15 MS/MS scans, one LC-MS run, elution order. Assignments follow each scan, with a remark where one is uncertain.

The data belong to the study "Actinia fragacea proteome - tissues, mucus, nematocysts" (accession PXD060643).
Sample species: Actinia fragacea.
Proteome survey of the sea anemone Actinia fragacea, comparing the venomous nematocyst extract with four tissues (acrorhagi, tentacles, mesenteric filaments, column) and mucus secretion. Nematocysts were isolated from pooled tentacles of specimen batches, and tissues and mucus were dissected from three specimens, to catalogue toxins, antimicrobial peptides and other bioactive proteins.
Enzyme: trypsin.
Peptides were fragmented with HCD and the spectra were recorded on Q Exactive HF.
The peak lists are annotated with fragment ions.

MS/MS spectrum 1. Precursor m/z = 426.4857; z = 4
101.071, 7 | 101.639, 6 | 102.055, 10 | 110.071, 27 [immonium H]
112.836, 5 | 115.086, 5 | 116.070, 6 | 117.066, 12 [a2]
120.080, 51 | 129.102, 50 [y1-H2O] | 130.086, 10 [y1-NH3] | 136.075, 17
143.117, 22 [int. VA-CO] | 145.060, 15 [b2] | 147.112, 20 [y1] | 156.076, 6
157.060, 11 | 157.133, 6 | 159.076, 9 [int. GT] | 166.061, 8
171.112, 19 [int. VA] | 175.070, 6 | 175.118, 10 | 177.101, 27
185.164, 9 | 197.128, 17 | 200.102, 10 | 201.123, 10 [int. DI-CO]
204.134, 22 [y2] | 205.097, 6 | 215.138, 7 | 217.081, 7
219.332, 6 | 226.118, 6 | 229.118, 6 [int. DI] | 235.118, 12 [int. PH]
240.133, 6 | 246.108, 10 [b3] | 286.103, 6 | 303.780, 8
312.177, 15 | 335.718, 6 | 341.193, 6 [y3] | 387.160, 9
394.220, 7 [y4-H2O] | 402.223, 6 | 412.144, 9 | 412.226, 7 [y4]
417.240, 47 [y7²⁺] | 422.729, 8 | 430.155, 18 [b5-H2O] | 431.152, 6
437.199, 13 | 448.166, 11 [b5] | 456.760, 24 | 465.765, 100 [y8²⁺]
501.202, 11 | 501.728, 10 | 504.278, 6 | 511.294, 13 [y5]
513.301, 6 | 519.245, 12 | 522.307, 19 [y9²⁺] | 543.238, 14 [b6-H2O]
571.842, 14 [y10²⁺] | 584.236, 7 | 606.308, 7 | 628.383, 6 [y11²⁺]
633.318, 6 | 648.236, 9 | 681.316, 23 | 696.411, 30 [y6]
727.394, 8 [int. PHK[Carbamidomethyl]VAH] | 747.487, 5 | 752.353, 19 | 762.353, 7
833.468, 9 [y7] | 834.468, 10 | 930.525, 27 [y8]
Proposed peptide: SGTSDIVLPHK[Carbamidomethyl]VAHGK, 0.85 / other, 0.15

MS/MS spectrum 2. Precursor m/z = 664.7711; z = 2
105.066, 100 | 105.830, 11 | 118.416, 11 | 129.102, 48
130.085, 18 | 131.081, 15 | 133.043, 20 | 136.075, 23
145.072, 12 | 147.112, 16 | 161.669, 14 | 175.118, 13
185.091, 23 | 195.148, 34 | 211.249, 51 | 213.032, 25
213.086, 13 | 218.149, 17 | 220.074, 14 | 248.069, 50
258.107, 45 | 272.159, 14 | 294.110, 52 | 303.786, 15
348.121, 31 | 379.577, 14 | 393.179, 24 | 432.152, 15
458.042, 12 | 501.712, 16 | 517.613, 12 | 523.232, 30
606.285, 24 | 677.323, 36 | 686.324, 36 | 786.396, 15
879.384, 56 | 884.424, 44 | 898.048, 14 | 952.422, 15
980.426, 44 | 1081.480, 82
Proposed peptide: not identified

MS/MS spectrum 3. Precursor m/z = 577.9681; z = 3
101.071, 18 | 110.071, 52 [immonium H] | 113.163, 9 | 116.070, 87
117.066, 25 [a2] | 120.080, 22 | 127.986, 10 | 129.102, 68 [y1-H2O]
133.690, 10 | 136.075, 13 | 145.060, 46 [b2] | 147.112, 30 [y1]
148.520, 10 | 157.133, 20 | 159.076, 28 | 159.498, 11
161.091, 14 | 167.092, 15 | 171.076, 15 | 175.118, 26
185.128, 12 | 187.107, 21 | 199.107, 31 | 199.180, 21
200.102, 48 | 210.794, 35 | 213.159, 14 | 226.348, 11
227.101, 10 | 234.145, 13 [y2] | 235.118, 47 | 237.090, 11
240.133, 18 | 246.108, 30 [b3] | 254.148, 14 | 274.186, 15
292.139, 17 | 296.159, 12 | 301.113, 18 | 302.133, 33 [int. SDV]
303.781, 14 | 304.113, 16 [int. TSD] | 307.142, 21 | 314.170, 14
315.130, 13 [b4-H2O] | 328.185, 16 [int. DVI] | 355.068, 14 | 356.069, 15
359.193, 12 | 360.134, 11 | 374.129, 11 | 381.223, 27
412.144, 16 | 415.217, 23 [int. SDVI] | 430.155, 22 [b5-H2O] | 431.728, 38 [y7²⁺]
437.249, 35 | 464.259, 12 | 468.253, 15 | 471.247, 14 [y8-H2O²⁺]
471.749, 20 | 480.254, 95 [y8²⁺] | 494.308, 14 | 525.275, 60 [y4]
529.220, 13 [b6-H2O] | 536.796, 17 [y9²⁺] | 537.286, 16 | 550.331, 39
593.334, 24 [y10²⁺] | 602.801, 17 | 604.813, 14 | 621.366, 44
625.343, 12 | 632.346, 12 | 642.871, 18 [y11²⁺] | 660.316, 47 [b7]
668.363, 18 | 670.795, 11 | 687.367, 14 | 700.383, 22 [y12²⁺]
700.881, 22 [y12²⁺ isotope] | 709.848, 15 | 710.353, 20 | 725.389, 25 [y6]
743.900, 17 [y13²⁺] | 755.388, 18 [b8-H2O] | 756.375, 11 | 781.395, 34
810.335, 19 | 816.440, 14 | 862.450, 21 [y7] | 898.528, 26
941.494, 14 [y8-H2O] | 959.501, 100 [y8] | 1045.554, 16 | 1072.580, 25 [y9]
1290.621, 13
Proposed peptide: SGTSDVILPHTVPH[Carbamidomethyl]SK, 0.35 / other, 0.65

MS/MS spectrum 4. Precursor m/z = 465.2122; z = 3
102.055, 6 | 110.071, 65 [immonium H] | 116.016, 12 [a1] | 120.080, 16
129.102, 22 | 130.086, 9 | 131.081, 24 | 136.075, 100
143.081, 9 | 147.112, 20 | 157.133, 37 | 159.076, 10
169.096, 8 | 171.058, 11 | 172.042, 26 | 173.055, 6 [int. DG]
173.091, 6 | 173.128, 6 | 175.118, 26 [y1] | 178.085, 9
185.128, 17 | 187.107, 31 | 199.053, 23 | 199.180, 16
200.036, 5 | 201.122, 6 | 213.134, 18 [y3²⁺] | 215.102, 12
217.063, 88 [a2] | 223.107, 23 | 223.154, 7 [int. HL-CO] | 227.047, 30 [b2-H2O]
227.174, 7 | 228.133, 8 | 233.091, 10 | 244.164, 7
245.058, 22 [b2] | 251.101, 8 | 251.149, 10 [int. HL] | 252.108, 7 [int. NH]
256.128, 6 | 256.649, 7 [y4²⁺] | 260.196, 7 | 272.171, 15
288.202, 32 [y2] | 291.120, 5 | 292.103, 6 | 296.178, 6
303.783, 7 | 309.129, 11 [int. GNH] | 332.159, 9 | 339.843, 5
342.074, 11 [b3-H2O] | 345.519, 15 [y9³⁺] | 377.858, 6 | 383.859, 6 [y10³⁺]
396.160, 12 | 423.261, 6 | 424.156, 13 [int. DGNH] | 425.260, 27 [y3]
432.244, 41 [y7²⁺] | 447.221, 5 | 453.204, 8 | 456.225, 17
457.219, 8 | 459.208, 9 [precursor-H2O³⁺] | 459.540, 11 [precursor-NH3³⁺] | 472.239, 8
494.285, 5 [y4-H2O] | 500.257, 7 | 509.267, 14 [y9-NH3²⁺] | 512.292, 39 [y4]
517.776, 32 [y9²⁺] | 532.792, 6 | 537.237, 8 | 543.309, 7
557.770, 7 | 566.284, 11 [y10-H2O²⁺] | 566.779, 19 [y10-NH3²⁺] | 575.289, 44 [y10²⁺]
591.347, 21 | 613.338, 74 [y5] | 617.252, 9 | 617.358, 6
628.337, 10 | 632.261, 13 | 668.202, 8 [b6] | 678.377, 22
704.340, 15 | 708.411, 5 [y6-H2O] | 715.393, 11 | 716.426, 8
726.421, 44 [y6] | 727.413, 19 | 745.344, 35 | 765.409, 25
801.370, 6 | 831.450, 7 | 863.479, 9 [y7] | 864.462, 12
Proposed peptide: C[Pyro-carbamidomethyl]TDGNHLTSHLR, 0.75 / other, 0.25

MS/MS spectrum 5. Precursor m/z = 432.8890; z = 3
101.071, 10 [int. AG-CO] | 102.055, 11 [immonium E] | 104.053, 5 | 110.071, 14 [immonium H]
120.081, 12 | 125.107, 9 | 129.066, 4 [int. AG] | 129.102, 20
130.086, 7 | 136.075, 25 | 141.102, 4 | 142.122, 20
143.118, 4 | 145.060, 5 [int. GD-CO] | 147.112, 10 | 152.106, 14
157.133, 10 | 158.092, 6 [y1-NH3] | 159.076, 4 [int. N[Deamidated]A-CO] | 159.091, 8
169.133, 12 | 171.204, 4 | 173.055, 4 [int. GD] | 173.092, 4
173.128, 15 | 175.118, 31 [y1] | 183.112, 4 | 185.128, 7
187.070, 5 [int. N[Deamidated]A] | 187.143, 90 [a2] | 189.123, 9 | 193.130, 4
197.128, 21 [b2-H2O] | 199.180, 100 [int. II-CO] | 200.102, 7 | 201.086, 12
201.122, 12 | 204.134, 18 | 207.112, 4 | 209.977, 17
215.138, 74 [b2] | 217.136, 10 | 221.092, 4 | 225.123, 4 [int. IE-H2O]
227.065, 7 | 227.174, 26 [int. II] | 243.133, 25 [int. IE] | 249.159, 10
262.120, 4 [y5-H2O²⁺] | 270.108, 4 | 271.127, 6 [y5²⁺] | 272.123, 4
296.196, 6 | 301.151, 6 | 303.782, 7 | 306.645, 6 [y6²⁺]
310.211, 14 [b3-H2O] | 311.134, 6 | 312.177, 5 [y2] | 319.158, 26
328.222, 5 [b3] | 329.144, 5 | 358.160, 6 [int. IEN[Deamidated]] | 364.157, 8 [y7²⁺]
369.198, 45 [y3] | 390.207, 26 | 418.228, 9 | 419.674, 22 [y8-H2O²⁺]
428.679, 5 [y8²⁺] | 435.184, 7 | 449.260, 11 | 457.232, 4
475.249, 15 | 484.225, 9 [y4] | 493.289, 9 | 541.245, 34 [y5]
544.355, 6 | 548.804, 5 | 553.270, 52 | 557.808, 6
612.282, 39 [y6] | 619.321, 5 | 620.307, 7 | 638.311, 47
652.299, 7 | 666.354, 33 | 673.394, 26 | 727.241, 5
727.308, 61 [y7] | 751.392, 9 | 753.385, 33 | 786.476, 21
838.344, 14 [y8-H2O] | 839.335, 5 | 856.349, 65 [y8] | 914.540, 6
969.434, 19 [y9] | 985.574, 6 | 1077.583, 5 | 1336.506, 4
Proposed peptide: LTIIEN[Deamidated]AGDGHR, 0.99

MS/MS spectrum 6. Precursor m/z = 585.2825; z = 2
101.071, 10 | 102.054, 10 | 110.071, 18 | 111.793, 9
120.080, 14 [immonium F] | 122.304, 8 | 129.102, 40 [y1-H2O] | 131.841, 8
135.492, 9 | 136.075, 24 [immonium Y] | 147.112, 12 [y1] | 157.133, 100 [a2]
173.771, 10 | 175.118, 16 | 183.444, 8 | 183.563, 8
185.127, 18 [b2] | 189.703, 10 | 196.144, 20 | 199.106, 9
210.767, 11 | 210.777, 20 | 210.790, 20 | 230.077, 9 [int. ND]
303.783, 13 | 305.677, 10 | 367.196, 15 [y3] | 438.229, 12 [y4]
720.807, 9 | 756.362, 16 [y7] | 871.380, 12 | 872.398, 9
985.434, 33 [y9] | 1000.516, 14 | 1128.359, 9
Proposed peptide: AINDGNFAGYK, 0.99

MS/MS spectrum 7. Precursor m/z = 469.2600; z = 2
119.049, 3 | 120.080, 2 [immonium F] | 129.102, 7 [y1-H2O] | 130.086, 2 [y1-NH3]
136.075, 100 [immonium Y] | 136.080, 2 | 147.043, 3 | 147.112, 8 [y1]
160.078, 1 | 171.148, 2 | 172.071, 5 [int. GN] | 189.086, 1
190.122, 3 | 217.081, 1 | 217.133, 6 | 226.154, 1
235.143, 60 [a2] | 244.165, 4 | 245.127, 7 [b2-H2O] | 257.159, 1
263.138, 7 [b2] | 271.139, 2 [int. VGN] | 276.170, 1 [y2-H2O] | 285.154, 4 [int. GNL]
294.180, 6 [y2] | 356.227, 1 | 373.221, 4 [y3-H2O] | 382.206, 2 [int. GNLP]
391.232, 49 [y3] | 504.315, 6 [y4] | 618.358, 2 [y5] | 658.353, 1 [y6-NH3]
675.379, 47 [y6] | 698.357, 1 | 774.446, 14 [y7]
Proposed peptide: YVGNLPFK, 0.99

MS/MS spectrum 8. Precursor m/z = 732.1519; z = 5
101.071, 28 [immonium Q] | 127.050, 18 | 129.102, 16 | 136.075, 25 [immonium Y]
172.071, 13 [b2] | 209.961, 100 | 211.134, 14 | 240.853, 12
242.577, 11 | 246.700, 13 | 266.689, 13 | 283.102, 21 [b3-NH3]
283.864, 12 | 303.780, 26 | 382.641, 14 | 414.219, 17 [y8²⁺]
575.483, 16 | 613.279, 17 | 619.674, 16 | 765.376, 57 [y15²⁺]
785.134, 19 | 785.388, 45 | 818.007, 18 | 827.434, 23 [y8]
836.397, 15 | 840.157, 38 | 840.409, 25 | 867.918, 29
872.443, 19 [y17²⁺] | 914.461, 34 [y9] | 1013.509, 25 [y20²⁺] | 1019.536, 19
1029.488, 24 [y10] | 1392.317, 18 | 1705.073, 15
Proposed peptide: GNQGYGFNLHGDKN[Deamidated]QPGQTISAVDKDSPAEQGGLR, 0.20 / GNQGYGFN[Deamidated]LHGDKNQPGQTISAVDKDSPAEQGGLR, 0.15 / GNQGYGFNLHGDKNQPGQTISAVDKDSPAEQGGLR via the M+1 peak, 0.10 / GNQGYGFNLHGDKNQ[Deamidated]PGQTISAVDKDSPAEQGGLR, 0.05 / other, 0.50
The extra dalton could be deamidation or an isotope peak.

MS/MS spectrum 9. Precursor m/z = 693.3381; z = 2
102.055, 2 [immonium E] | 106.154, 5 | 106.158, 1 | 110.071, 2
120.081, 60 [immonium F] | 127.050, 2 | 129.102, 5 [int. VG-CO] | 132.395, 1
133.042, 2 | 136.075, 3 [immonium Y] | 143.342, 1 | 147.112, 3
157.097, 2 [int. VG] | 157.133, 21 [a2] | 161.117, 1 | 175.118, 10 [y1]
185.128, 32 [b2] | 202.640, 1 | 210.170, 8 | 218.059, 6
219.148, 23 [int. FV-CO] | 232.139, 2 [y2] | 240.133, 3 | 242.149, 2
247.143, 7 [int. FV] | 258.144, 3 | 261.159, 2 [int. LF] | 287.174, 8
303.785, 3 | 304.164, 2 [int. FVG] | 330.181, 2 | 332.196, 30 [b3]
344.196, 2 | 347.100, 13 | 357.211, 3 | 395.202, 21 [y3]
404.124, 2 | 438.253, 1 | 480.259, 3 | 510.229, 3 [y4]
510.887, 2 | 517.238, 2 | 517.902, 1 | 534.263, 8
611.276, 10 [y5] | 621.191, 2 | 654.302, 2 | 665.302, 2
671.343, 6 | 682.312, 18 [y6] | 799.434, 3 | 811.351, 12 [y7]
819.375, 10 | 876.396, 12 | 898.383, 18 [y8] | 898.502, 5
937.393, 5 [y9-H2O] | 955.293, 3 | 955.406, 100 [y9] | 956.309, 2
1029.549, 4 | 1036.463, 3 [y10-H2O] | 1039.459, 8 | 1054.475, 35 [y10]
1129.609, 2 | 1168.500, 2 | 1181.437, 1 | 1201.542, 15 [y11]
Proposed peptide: ALFVGSEATDYGR, 0.99

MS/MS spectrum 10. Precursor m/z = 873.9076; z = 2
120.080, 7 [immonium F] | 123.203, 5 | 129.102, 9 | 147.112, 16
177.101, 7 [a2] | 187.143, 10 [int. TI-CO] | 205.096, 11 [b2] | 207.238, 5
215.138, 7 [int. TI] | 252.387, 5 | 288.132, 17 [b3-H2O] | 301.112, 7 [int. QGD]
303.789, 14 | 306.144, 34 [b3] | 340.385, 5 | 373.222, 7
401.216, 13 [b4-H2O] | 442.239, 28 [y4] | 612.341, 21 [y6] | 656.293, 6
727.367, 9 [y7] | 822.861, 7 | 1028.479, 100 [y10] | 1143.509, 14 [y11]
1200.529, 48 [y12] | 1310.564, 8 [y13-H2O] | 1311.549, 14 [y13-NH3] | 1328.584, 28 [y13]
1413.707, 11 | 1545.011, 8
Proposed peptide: GFTIQGDP[Oxidation]GMDGLP[Oxidation]GPR, 0.55 / GFTIQGDPGM[Oxidation]DGLP[Oxidation]GPR, 0.15 / other, 0.30
Too few site-determining ions to place the modification firmly.

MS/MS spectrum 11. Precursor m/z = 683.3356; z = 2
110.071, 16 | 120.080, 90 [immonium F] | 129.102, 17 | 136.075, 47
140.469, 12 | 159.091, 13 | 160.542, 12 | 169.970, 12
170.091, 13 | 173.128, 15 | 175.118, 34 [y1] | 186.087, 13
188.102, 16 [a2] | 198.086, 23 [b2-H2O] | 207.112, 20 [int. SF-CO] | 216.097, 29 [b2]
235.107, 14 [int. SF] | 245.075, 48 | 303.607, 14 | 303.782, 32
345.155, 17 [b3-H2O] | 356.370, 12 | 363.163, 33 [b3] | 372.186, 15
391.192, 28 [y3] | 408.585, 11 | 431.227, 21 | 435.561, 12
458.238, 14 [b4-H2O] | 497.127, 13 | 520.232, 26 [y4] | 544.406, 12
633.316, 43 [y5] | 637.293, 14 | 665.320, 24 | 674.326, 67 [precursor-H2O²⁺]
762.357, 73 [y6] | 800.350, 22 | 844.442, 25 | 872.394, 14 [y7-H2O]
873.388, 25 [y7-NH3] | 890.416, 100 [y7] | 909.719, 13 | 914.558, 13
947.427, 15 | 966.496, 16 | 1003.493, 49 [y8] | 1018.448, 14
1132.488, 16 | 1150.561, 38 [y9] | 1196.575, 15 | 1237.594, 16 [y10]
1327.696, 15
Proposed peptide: QSFIQELESER, 0.99

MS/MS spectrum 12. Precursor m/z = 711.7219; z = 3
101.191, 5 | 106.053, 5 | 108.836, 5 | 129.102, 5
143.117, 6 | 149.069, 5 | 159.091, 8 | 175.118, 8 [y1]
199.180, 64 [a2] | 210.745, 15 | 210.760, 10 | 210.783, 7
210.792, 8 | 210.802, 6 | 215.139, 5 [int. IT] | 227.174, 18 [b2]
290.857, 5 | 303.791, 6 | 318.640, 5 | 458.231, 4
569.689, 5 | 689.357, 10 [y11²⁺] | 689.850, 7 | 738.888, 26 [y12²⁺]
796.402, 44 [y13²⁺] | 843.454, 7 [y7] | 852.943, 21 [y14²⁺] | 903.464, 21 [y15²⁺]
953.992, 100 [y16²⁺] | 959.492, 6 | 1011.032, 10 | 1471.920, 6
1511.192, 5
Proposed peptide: LITTLDVTNYRPEEISLR, 0.90

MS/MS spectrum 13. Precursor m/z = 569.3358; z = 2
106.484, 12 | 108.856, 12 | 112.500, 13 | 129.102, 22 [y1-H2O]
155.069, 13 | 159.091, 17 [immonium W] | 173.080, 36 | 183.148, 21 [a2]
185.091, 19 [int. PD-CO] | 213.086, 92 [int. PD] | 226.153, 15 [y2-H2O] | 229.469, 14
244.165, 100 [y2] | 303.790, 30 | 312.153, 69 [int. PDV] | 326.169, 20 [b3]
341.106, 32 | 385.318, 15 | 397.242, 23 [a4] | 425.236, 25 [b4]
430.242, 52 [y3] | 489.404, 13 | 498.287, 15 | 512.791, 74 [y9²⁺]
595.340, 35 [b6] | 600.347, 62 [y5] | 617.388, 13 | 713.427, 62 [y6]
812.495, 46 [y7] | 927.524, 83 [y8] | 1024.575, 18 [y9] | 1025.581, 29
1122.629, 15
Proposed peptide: LPDVLGIWPK, 0.99

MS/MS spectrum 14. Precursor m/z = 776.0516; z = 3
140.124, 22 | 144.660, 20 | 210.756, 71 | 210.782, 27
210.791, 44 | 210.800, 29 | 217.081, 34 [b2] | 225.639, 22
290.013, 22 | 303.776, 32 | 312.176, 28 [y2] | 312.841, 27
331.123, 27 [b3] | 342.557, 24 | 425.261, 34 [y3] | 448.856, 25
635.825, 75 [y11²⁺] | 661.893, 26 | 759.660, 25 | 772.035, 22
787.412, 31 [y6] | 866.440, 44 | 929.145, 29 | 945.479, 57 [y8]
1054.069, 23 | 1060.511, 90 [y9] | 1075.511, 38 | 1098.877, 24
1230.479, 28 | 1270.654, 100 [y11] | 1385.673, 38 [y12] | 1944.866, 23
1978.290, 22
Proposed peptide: TDNPTWIIDPIDGTTNFIHR, 0.90

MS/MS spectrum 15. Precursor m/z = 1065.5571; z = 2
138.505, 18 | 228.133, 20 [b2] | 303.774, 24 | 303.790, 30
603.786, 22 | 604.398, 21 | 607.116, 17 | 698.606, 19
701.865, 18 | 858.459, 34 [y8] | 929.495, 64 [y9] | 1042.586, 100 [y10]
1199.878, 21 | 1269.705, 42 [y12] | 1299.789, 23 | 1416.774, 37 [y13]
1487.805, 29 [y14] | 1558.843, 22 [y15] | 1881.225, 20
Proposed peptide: LNEQSAAFNILAGNLENAIK, 0.90